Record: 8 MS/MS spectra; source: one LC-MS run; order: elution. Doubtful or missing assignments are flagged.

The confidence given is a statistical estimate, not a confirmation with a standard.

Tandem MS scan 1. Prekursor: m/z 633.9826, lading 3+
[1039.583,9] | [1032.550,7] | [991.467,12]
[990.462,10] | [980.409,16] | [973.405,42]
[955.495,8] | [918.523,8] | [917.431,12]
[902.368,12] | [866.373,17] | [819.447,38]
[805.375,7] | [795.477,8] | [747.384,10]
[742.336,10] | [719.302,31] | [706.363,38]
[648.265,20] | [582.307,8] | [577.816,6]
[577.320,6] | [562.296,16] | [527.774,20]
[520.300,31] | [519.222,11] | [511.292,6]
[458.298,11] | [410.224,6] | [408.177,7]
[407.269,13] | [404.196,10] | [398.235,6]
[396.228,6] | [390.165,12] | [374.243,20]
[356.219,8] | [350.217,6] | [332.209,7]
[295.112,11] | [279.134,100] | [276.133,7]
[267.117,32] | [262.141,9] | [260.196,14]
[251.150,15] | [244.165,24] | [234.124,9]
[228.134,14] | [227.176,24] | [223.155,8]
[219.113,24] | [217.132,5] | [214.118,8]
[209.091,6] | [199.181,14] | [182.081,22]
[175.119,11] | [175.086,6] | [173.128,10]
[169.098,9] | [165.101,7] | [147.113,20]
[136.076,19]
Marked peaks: 147.113 [y1], 244.165 [y2], 404.196 [y3], 519.222 [y4], 648.265 [y5], 719.302 [y6], 866.373 [y7], 980.409 [y8], 228.134 [b2], 706.363 [b8], 819.447 [b9], 410.224 [b9 2+], 918.523 [b10], 1032.550 [b11]
Likeliest peptide: VQAHAGAALVNFAEDC(cam)PK selected as M+2 - very high, 99%
Chemical formula: C82H128N24O26S
Source protein: Uncharacterized protein (PSYICH_LOCUS3710, A0A9P0CPN2)
Protein positions: 437-454
Protein's organism: Psylliodes chrysocephalus
Order not fixed by the main ion series: V1-Q2, A3-A8

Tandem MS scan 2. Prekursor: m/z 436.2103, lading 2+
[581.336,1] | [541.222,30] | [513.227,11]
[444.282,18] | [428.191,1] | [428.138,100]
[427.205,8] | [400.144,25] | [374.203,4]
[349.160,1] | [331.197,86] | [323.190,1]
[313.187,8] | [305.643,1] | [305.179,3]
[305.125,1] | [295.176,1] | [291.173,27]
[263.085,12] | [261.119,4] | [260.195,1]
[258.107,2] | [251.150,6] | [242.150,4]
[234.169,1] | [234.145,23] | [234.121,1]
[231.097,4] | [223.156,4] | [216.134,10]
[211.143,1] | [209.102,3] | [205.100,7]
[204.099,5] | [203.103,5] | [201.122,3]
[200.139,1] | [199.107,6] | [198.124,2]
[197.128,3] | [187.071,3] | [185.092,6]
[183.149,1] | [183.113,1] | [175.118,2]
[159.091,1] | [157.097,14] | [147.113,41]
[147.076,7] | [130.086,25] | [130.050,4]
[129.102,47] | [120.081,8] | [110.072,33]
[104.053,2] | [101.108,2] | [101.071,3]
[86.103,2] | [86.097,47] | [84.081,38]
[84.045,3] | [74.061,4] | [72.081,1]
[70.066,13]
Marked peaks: 147.113 [y1], 234.145 [y2], 331.197 [y3], 444.282 [y4], 581.336 [y5], 291.173 [y5 2+], 428.138 [b3], 541.222 [b4], 129.102 [y1-H2O], 130.086 [y1-NH3], 216.134 [y2-H2O], 313.187 [y3-H2O], 263.085 [a2], 400.144 [a3], 513.227 [a4], 427.205 [p-H2O 2+], 157.097 [internal-PS-CO], 183.149 [internal-IP-CO], 185.092 [internal-PS], 211.143 [internal-IP], 223.156 [internal-HI-CO], 251.150 [internal-HI], 70.066 [Imm-P], 84.081 [Imm-K-NH3], 86.097 [Imm-L/I], 101.108 [Imm-K], 110.072 [Imm-H], 120.081 [Imm-F]
Likeliest peptide: C(pyrocam)FHIPSK - moderate, 75%

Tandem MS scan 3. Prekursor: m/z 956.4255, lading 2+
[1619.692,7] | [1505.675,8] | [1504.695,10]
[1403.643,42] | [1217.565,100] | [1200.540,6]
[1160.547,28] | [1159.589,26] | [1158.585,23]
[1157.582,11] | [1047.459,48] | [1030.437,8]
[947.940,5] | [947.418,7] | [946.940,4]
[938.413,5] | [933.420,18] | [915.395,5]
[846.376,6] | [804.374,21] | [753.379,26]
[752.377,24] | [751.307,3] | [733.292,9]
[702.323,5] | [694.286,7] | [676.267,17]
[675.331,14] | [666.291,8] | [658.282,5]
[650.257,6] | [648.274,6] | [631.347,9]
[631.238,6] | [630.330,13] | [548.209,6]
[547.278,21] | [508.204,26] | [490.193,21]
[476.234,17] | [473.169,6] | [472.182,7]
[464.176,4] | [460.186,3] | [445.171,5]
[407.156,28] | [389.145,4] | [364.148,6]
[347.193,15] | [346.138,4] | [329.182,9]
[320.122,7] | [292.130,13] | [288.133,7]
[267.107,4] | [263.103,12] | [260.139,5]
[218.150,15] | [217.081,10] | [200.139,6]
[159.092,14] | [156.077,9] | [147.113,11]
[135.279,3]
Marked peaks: 147.113 [y1], 218.150 [y2], 347.193 [y3], 476.234 [y4], 547.278 [y5], 675.331 [y6], 804.374 [y7], 933.420 [y8], 1047.459 [y9], 1160.547 [y10], 1217.565 [y11], 1403.643 [y12], 702.323 [y12 2+], 1504.695 [y13], 292.130 [b3], 407.156 [b4], 508.204 [b5], 694.286 [b6], 751.307 [b7], 200.139 [y2-H2O], 329.182 [y3-H2O], 915.395 [y8-H2O], 1030.437 [y9-NH3], 1200.540 [y11-NH3], 389.145 [b4-H2O], 490.193 [b5-H2O], 676.267 [b6-H2O], 733.292 [b7-H2O], 846.376 [b8-H2O], 666.291 [a6], 947.418 [p-NH3 2+], 217.081 [internal-DT], 260.139 [internal-TW-CO], 263.103 [internal-FD], 288.133 [internal-TW], 320.122 [internal-GFD], 346.138 [internal-FDT-H2O], 364.148 [internal-FDT], 460.186 [internal-DTWG], 159.092 [Imm-W]
Likeliest peptide: SGFDTWGLNEEQAEEAK selected as M+1 - very high, 99%
Chemical formula: C82H119N21O32
Source protein: Inter-alpha-trypsin inhibitor heavy chain H4-like (PSYICH_LOCUS13142, A0A9P0D8H6)
Protein positions: 368-384
Protein's organism: Psylliodes chrysocephalus
Order not fixed by the main ion series: S1-F3

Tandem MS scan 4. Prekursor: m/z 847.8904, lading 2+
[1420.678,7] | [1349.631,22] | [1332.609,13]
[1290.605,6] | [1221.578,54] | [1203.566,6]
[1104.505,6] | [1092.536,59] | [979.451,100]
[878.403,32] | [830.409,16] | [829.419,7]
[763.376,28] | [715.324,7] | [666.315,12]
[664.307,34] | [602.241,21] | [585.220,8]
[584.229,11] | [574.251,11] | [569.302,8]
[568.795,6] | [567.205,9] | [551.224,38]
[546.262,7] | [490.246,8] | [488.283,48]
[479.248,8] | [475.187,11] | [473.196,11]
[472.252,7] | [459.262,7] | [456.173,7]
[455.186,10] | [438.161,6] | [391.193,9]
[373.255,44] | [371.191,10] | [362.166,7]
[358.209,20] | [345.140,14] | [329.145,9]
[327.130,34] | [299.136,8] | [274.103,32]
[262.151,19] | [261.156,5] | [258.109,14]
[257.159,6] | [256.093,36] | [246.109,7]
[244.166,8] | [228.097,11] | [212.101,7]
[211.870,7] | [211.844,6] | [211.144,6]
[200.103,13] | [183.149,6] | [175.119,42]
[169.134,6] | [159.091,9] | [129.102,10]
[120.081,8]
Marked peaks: 175.119 [y1], 262.151 [y2], 391.193 [y3], 551.224 [y4], 664.307 [y5], 763.376 [y6], 878.403 [y7], 979.451 [y8], 1092.536 [y9], 1221.578 [y10], 1349.631 [y11], 1420.678 [y12], 274.103 [b3], 345.140 [b4], 473.196 [b5], 602.241 [b6], 715.324 [b7], 1203.566 [y10-H2O], 1332.609 [y11-NH3], 666.315 [y11-H2O 2+], 256.093 [b3-H2O], 327.130 [b4-H2O], 455.186 [b5-H2O], 456.173 [b5-NH3], 584.229 [b6-H2O], 585.220 [b6-NH3], 246.109 [a3], 200.103 [internal-AQ], 258.109 [internal-QE], 329.145 [internal-AQE], 371.191 [internal-QEI]
Likeliest peptide: DGTAQEITDVIC(cam)ESR selected as M+1 - very high, 99%
Chemical formula: C67H112N20O29S
Source protein: Laminin subunit beta-1 (PSYICH_LOCUS4601, A0A9P0CS25)
Protein positions: 197-211
Protein's organism: Psylliodes chrysocephalus
Order not fixed by the main ion series: D1-T3

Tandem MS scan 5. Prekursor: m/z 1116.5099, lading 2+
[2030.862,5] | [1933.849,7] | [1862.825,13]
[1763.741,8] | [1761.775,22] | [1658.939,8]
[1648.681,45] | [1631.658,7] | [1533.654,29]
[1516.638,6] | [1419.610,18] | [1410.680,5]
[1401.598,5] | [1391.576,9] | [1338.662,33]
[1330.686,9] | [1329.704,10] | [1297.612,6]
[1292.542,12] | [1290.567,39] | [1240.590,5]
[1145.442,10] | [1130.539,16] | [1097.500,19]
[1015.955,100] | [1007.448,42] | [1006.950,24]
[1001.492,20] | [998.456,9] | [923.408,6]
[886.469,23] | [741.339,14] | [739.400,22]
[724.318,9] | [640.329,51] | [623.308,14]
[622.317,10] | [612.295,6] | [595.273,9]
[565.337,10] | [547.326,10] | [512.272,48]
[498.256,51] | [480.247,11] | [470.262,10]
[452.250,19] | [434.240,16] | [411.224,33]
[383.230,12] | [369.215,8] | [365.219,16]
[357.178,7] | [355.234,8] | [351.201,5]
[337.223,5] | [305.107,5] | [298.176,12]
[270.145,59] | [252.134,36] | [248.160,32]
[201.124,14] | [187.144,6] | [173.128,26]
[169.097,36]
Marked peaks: 248.160 [y2], 411.224 [y3], 512.272 [y4], 640.329 [y5], 739.400 [y6], 886.469 [y7], 1001.492 [y8], 1130.539 [y9], 1290.567 [y10], 1419.610 [y11], 1533.654 [y12], 1648.681 [y13], 1761.775 [y14], 1862.825 [y15], 1933.849 [y16], 1015.955 [y17 2+], 201.124 [b2], 298.176 [b3], 369.215 [b4], 470.262 [b5], 622.317 [y5-H2O], 623.308 [y5-NH3], 1401.598 [y11-H2O], 1516.638 [y12-NH3], 1631.658 [y13-NH3], 1006.950 [y17-H2O 2+], 1007.448 [y17-NH3 2+], 351.201 [b4-H2O], 452.250 [b5-H2O], 565.337 [b6-H2O], 173.128 [a2], 169.097 [internal-PA], 252.134 [internal-PAT-H2O], 270.145 [internal-PAT], 383.230 [internal-LPAT], 498.256 [internal-PATLD], 612.295 [internal-PATLDN]
Likeliest peptide: SLPATLDNEC(cam)EDFVQTYTK selected as M+1 - very high, 99%
Chemical formula: C96H147N23O36S
Source protein: Pulmonary surfactant-associated protein B (PSYICH_LOCUS5570, A0A9P0CT77)
Protein positions: 563-581
Protein's organism: Psylliodes chrysocephalus
Order not fixed by the main ion series: S1-L2, T18-K19

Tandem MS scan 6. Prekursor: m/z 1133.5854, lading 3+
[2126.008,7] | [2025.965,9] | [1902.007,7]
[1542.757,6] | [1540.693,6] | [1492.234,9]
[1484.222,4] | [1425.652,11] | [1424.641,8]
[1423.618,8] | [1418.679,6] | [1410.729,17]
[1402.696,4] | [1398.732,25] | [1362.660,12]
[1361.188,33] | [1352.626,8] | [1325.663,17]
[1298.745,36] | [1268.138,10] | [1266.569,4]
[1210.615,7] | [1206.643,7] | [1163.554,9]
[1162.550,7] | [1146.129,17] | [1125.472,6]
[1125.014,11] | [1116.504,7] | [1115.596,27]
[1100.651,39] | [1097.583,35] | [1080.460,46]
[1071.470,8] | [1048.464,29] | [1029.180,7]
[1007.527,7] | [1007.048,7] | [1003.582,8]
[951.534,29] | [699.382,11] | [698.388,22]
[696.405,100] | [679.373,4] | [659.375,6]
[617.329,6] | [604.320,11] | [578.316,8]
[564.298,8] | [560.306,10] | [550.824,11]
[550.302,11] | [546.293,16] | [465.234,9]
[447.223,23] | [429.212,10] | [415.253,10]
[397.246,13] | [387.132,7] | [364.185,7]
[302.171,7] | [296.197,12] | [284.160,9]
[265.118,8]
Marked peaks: 696.405 [y6], 1003.582 [y9], 1100.651 [y10], 550.824 [y10 2+], 1298.745 [y12], 951.534 [y18 2+], 1146.129 [y22 2+], 1268.138 [y24 2+], 1325.663 [y25 2+], 1361.188 [y26 2+], 1410.729 [y27 2+], 1492.234 [y28 2+], 1542.757 [y29 2+], 415.253 [b4], 578.316 [b5], 679.373 [y6-NH3], 1007.048 [y19-NH3 2+], 296.197 [b3-H2O], 397.246 [b4-H2O], 560.306 [b5-H2O], 659.375 [b6-H2O], 265.118 [internal-TY], 284.160 [internal-SLT-H2O], 302.171 [internal-SLT], 364.185 [internal-TYV], 465.234 [internal-SLTY], 604.320 [internal-PQGAHL]
Likeliest peptide: ISLTYVADDEGGFQPQGAHLPTPPPIPPNIQK selected as M+1 - high, 90%
Chemical formula: C155H237N39O47
Source protein: Uncharacterized protein (PSYICH_LOCUS5827, A0A9P0CQN0)
Protein positions: 87-118
Protein's organism: Psylliodes chrysocephalus
Order not fixed by the main ion series: I1-L3, D9-E10, G11-Q14, P15-L20, P21-T22, P24-I26, P27-K32

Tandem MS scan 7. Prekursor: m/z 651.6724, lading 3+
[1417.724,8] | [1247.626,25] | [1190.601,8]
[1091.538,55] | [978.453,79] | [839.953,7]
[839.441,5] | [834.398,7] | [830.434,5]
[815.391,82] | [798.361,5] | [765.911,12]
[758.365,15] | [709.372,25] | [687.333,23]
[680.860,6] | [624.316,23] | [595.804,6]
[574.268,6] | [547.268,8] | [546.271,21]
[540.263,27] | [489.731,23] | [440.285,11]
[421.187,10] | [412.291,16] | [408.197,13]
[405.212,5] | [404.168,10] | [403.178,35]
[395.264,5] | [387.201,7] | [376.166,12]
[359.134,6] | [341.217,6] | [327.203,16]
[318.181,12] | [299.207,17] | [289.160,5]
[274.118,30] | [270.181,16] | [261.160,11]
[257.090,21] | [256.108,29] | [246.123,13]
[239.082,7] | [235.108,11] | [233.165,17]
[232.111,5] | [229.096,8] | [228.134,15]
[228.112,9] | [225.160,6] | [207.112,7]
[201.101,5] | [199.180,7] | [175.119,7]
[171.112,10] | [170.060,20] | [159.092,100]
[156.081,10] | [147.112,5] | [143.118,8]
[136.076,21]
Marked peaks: 175.119 [y1], 289.160 [y2], 540.263 [y4], 687.333 [y5], 758.365 [y6], 815.391 [y7], 408.197 [y7 2+], 978.453 [y8], 489.731 [y8 2+], 1091.538 [y9], 546.271 [y9 2+], 1190.601 [y10], 595.804 [y10 2+], 1247.626 [y11], 624.316 [y11 2+], 680.860 [y12 2+], 1417.724 [y13], 709.372 [y13 2+], 765.911 [y14 2+], 839.441 [y15 2+], 274.118 [b2], 421.187 [b3], 798.361 [y7-NH3], 256.108 [b2-H2O], 403.178 [b3-H2O], 246.123 [a2], 143.118 [internal-LG-CO], 171.112 [internal-LG], 207.112 [internal-SF-CO], 228.134 [internal-GLG], 233.165 [internal-FL-CO], 235.108 [internal-SF], 261.160 [internal-FL], 270.181 [internal-LGV], 318.181 [internal-FLG], 327.203 [internal-GLGV], 341.217 [internal-LGLG], 405.212 [internal-SFLG], 136.076 [Imm-Y], 159.092 [Imm-W]
Likeliest peptide: WSFLGLGVLYGAFHNNR selected as M+2 - very high, 99%
Chemical formula: C93H131N25O22
Source protein: ATP synthase F(0) complex subunit e, mitochondrial (PSYICH_LOCUS9046, A0A9P0CTY7)
Protein positions: 20-36
Protein's organism: Psylliodes chrysocephalus
Order not fixed by the main ion series: W1-S2, H14-N15

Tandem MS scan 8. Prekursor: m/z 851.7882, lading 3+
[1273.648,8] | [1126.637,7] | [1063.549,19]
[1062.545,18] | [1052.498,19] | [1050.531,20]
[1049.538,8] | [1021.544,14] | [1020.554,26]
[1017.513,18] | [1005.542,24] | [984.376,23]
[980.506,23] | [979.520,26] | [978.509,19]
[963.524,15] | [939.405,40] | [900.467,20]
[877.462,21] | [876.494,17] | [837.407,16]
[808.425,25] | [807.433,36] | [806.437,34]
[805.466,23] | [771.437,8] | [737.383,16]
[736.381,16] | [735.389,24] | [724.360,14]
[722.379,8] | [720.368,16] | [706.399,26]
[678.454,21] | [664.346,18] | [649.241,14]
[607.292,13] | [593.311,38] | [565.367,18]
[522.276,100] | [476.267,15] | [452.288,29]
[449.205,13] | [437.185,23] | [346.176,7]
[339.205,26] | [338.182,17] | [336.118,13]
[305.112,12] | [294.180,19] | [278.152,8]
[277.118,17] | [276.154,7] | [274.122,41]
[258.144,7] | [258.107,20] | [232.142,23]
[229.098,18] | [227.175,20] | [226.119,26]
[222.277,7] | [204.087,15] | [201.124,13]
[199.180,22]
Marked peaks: 294.180 [y2], 522.276 [y4], 593.311 [y5], 706.399 [y6], 805.466 [y7], 876.494 [y8], 963.524 [y9], 1020.554 [y10], 227.175 [b2], 452.288 [b4], 565.367 [b5], 678.454 [b6], 1126.637 [b10], 199.180 [a2], 258.144 [internal-SAV], 336.118 [internal-YGD], 339.205 [internal-LPQ], 449.205 [internal-TAFE]
Likeliest peptide: ILPQLITAFEYGDAGSAVLAPMFK selected as M+1 - very high, 99%
Chemical formula: C120H186N26O33S
Source protein: N-terminal kinase-like protein (PSYICH_LOCUS12022, A0A9P0D5I9)
Protein positions: 312-335
Protein's organism: Psylliodes chrysocephalus
Order not fixed by the main ion series: P3-Q4, T7-E10, Y11-A14, P21-M22, F23-K24

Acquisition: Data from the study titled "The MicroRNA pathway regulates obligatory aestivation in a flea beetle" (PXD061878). The sample is from Psylliodes chrysocephalus. Recorded for this sample: material: whole body, adult females (pool of 4). Protease for the digest: trypsin. MS2 spectra: HCD, acquired on Q Exactive.